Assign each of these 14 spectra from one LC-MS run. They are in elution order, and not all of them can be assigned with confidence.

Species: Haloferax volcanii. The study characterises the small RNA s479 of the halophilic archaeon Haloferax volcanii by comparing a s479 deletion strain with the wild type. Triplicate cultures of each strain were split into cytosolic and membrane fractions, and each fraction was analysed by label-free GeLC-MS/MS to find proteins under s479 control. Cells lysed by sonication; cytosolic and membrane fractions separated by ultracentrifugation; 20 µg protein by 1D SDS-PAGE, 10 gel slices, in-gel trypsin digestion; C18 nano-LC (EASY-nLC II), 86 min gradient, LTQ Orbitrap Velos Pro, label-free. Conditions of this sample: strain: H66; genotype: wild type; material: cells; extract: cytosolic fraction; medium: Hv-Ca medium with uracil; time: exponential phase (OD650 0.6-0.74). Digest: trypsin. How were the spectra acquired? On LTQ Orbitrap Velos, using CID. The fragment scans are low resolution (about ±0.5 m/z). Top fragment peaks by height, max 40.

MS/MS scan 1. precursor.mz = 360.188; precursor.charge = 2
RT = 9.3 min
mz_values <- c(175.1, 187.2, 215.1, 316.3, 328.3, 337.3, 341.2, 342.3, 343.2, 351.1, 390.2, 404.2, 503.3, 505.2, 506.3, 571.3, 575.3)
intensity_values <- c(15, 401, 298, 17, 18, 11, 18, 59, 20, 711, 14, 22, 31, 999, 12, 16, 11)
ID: unidentified
Observed mass: 718.361 Da

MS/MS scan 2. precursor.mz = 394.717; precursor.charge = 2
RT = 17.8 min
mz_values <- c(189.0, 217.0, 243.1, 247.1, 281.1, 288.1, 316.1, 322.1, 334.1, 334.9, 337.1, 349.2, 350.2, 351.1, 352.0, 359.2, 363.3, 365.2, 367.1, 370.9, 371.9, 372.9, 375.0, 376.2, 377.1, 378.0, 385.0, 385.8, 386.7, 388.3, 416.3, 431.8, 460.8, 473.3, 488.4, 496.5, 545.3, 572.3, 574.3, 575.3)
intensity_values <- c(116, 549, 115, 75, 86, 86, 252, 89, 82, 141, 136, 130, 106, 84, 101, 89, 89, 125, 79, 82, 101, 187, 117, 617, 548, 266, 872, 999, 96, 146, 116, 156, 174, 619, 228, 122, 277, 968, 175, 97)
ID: SEVGGALR (probable)
Mods: none
Chemical formula: C32H57N11O12
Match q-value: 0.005
Observed mass: 787.419 Da
Order not shown by the fragments: S1-E2, A6-R8
Fragment matches:
189.0 → a2
217.0 → b2
288.1 → a3 or y2
316.1 → b3
359.2 → y3
385.8 → parent-H2O^2+
416.3 → y4
473.3 → y5
572.3 → y6

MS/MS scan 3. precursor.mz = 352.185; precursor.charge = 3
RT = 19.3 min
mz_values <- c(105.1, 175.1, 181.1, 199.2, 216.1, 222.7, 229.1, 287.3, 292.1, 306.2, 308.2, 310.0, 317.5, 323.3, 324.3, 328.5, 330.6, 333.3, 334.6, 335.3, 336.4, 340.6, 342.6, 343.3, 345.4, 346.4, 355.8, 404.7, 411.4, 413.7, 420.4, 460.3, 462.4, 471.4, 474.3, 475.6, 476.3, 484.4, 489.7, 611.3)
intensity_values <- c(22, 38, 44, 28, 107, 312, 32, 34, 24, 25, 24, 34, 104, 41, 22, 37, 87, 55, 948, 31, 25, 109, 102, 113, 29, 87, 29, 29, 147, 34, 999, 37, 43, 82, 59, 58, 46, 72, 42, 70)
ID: SQEHEIRR (probable)
Mods: none
Chemical formula: C42H71N17O15
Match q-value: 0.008
Observed mass: 1053.533 Da
Order not shown by the fragments: I6-R7
Fragment matches:
175.1 → y1
216.1 → b2
222.7 → y3^2+
287.3 → y4^2+
306.2 → b5^2+
346.4 → parent-H2O^3+
355.8 → y5^2+
411.4 → y6-H2O^2+
420.4 → y6^2+
484.4 → y7^2+
611.3 → b5

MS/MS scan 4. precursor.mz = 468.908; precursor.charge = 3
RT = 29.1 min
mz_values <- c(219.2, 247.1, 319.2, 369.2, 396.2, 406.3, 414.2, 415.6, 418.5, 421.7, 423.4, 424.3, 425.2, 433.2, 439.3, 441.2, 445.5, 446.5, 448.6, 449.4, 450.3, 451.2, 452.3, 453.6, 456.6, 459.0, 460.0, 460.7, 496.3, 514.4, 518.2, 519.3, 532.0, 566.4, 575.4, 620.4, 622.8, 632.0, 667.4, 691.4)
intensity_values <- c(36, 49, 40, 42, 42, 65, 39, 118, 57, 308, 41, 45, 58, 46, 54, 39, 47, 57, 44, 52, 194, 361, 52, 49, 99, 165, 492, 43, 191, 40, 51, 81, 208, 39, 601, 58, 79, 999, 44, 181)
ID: AALSATESDRVER (probable)
Mods: none
Chemical formula: C56H97N19O23
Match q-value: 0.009
Observed mass: 1403.702 Da
Order not shown by the fragments: T6-R13
Fragment matches:
396.2 → b5-H2O
414.2 → b5
421.7 → y11^3+
496.3 → y8^2+
532.0 → y9^2+
575.4 → y10^2+
632.0 → y11^2+
667.4 → y12^2+

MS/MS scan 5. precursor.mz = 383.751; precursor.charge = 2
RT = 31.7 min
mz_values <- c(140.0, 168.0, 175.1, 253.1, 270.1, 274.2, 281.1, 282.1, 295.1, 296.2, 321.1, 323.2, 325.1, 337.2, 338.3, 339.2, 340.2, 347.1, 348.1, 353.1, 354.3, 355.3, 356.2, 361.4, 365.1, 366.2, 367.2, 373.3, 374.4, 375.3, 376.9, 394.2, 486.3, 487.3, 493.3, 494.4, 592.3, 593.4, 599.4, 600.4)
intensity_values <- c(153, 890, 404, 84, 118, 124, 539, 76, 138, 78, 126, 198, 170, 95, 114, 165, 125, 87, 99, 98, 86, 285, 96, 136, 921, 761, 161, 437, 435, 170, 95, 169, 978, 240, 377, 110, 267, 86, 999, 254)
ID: unidentified
Observed mass: 765.487 Da

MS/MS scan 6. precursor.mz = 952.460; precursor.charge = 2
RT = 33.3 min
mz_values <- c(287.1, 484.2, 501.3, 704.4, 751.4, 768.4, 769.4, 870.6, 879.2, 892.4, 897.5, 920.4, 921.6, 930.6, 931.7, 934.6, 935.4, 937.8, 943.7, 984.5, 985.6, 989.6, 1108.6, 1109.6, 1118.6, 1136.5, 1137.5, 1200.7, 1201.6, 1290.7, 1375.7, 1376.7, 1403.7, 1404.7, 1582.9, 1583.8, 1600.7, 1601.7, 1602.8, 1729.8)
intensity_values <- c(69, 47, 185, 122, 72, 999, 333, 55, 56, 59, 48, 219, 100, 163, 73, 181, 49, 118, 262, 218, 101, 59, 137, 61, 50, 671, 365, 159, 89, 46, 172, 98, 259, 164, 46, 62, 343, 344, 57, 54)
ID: FRPSSESESEPGIPTAGR (confident)
Mods: none
Chemical formula: C80H126N24O30
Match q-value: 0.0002
Observed mass: 1902.905 Da
Order not shown by the fragments: P3-E6, S7-E8, P11-G12, P14-G17
Fragment matches:
287.1 → b2-NH3
484.2 → y5-NH3
501.3 → y5
704.4 → b6
751.4 → y8-NH3
768.4 → y8
769.4 → y8 M+1
879.2 → y17^2+
892.4 → a8
897.5 → y9
920.4 → b8
943.7 → parent-H2O^2+
984.5 → y10
985.6 → y10 M+1
989.6 → b9-H2O
1108.6 → a10
1118.6 → b10-H2O
1136.5 → b10
1137.5 → b10 M+1
1200.7 → y12
1201.6 → y12 M+1
1290.7 → b12
1375.7 → a13
1403.7 → b13
1404.7 → b13 M+1
1582.9 → y16-H2O
1600.7 → y16
1729.8 → b17

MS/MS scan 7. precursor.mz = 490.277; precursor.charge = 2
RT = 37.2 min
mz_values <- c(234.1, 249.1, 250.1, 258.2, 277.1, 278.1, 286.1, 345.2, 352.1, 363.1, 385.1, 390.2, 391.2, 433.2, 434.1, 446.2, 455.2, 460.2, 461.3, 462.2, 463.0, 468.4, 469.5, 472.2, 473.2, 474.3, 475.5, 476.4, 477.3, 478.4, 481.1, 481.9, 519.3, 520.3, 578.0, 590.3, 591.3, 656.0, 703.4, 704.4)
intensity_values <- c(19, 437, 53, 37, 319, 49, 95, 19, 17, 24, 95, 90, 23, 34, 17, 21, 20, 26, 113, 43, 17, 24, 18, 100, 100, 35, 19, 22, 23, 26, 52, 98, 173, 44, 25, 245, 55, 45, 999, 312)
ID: LFEQLTTK (unlikely)
Observed mass: 978.539 Da
Fragment matches:
390.2 → b3
391.2 → b3 M+1
590.3 → y5
591.3 → y5 M+1

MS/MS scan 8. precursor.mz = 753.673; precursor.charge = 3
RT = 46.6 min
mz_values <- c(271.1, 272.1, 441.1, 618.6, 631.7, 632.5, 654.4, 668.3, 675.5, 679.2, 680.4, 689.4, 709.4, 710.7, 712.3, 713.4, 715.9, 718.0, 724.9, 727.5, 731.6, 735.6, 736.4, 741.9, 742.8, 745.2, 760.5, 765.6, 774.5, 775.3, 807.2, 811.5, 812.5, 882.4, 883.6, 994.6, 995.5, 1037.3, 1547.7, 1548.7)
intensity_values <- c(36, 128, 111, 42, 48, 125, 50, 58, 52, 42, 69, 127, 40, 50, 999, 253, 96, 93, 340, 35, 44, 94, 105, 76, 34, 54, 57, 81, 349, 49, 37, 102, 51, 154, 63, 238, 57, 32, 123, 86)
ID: M(+15.99)DDDGEQDDKVIAVPVEDPR (probable)
Mods: oxidation on M1
Chemical formula: C92H147N25O39S
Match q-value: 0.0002
Observed mass: 2257.997 Da
Order not shown by the fragments: M1-E6, K10-V11, P15-D18, P19-R20
Fragment matches:
272.1 → y2
632.5 → b11^2+
679.2 → b6
680.4 → b12-H2O^2+
689.4 → b12^2+
712.3 → y6
713.4 → y6 M+1
715.9 → b13-H2O^2+
718.0 → y13-H2O^2+
724.9 → b13^2+
765.6 → b14-H2O^2+
774.5 → b14^2+
807.2 → b7
811.5 → y7
812.5 → y7 M+1
882.4 → y8
883.6 → y8 M+1
994.6 → b18^2+
1037.3 → b9
1547.7 → b14
1548.7 → b14 M+1

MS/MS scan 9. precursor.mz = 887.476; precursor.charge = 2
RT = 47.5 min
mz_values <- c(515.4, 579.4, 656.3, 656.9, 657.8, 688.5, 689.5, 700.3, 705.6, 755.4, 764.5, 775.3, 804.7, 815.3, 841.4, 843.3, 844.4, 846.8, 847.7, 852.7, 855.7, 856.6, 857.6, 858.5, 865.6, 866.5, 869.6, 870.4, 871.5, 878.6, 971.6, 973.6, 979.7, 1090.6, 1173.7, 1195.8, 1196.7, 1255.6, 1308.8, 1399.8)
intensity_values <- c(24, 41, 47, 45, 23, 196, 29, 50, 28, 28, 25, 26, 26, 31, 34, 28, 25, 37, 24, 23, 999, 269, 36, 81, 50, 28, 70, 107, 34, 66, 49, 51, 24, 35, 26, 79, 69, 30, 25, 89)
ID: AVLDERPVVTDITM(+15.99)AK (probable)
Mods: oxidation on M14
Chemical formula: C76H132N20O26S
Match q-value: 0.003
Observed mass: 1772.937 Da
Order not shown by the fragments: A1-D4, E5-R6, P7-V9, T10-D11, T13-K16
Fragment matches:
579.4 → y5
688.5 → y12^2+
764.5 → b7-NH3
878.6 → parent-H2O^2+
979.7 → b9
1090.6 → y10
1195.8 → b11
1196.7 → b11 M+1
1308.8 → b12

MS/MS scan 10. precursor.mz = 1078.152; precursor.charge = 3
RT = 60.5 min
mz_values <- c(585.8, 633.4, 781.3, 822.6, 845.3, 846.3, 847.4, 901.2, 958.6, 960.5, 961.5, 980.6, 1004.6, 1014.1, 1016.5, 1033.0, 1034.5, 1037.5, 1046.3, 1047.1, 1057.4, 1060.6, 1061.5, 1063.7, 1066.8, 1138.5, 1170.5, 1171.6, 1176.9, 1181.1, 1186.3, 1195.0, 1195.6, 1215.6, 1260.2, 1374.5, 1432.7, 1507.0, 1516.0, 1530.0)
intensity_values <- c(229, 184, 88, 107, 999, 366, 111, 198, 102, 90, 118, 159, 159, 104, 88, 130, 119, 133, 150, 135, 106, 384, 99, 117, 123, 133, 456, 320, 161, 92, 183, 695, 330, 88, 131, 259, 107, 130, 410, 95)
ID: LSVSVTGAENGSGDSASLADDEPDIPDPM(+15.99)NAGK (probable)
Mods: oxidation on M29
Chemical formula: C131H210N36O57S
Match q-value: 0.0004
Observed mass: 3231.434 Da
Order not shown by the fragments: L1-V5, T6-G13, D14-A16, S17-E22, P23-I25, P26-D27, P28-K33
Fragment matches:
585.8 → y11^2+
633.4 → y6
845.3 → y8
846.3 → y8 M+1
901.2 → y17^2+ or b20-H2O^2+
1037.5 → y20^2+
1138.5 → y23^2+ or b24^2+
1170.5 → y11
1171.6 → y11 M+1
1195.0 → y24^2+ or b25^2+
1374.5 → y28^2+
1432.7 → b16

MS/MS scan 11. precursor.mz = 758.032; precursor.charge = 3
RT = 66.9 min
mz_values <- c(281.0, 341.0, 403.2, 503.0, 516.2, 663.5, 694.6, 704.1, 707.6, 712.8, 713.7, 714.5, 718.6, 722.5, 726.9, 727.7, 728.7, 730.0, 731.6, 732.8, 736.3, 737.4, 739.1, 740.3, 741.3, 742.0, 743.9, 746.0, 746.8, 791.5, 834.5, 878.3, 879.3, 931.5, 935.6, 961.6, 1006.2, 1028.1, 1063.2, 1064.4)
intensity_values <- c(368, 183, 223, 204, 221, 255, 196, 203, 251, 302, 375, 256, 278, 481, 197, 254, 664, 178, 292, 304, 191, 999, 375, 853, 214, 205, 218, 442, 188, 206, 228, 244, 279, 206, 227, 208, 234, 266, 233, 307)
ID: not identified
Observed mass: 2271.074 Da

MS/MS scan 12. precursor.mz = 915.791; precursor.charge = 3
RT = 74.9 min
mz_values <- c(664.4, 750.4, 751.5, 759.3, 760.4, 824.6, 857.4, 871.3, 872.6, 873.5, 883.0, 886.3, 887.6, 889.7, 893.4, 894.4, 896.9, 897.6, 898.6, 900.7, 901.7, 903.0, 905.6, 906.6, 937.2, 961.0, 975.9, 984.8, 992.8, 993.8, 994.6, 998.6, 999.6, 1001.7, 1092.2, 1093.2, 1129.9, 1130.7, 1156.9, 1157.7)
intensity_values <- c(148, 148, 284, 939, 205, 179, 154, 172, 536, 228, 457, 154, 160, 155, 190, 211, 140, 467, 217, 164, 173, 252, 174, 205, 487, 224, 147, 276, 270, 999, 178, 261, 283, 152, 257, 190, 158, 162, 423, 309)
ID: unassigned
Observed mass: 2744.351 Da

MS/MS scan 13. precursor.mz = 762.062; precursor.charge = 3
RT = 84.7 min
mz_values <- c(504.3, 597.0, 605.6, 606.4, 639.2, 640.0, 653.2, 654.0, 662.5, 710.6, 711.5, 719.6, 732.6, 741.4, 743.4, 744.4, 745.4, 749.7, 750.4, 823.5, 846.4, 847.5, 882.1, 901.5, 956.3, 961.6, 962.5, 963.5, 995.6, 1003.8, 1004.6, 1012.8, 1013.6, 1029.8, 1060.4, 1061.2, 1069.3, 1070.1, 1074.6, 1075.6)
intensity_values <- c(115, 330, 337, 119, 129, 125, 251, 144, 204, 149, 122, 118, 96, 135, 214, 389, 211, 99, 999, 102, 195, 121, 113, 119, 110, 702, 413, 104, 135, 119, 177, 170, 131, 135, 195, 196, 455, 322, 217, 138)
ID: no peptide assigned
Observed mass: 2283.164 Da

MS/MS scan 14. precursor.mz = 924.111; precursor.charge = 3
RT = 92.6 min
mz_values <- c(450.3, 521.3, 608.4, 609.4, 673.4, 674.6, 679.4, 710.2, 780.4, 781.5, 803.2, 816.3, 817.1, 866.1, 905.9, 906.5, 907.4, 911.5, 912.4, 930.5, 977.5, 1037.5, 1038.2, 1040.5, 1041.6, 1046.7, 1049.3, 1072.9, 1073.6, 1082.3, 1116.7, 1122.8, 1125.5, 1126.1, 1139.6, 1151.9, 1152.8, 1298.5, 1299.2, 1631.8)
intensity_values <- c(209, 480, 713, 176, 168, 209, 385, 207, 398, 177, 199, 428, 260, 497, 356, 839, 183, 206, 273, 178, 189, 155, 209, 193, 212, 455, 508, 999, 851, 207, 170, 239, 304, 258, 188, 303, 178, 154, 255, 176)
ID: QEVADFLDSVDEALVVEMTASAQFR (probable)
Mods: none
Chemical formula: C120H188N30O43S
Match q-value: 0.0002
Observed mass: 2769.311 Da
Order not shown by the fragments: Q1-A13, L14-V15, Q23-F24
Fragment matches:
450.3 → y3
521.3 → y4
608.4 → y5
609.4 → y5 M+1
673.4 → b6-NH3
679.4 → y6
710.2 → b13^2+
780.4 → y7
781.5 → y7 M+1
816.3 → b15^2+
866.1 → b16^2+
911.5 → y8
930.5 → b17^2+
977.5 → a9
1037.5 → b19-H2O^2+
1040.5 → y9
1046.7 → b19^2+
1082.3 → b20^2+
1116.7 → b21-H2O^2+
1125.5 → b21^2+
1139.6 → y10
1298.5 → b24^2+
1631.8 → b15